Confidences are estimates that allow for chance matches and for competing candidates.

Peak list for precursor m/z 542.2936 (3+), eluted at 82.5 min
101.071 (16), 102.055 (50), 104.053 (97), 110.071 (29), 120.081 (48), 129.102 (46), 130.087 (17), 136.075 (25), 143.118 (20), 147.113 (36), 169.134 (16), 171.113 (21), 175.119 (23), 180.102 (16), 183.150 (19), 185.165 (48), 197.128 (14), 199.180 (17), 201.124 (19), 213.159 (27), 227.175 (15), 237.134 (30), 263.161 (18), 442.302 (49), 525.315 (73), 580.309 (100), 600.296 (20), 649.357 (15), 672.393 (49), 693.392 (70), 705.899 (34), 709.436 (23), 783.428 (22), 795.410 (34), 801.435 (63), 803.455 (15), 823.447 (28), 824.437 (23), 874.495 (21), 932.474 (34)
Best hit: HVTLEIMETEPVVK [almost certain, 99%]
Modified residues: none | Elemental formula: C72H121N17O23S | Error: +2.9 ppm | Cleavages seen: 7 of 13 | Stretches of unproven order: H1-V2, T3-E5, T9-E10, P11-V13
Labelled peaks:
y1 147.113
y4 442.302
y6 672.393
y7 801.435
y8 932.474
b2 237.134
b5 580.309
b6 693.392
b7 824.437
y1-H2O 129.102
y1-NH3 130.087
y7-H2O 783.428
internal PV-CO 169.134
internal PV 197.128
internal VT 201.124
imm(E) 102.055
imm(M) 104.053
imm(H) 110.071

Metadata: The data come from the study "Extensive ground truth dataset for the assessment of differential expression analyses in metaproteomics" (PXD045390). Proteins were cut into peptides with trypsin. Setup: Orbitrap Exploris 480, HCD.